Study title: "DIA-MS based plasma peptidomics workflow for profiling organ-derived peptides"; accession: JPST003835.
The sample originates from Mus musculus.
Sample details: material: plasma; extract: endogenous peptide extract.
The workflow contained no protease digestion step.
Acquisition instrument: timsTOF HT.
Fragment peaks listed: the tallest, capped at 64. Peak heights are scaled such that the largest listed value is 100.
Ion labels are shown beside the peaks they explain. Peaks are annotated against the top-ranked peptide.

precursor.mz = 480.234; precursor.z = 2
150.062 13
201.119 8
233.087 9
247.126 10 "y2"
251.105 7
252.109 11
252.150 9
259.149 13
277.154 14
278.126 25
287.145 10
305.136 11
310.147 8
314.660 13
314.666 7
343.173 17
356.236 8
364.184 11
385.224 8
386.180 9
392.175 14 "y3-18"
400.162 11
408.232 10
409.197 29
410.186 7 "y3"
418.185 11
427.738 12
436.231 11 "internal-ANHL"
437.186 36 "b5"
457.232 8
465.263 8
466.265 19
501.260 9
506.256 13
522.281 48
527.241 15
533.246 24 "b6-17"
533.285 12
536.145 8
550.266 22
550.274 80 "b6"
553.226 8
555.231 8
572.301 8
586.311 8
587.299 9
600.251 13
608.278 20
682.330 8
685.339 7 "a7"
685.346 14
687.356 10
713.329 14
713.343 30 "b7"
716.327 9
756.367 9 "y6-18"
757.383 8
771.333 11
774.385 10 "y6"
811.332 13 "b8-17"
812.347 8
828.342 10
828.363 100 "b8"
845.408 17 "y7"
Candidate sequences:
* GGANHLYDL (99%)
PTMs: none
Elemental formula: C42H62N12O14
Monoisotopic mass: 958.4508 Da
Intensity explained: 38%
Bonds covered: 6 of 8
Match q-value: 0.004
Protein match: Thiamine pyrophosphokinase 1 (Tpk1, Q9R0M5)
Residues: 47-55
Species: Mus musculus
Observed mass: 958.453 Da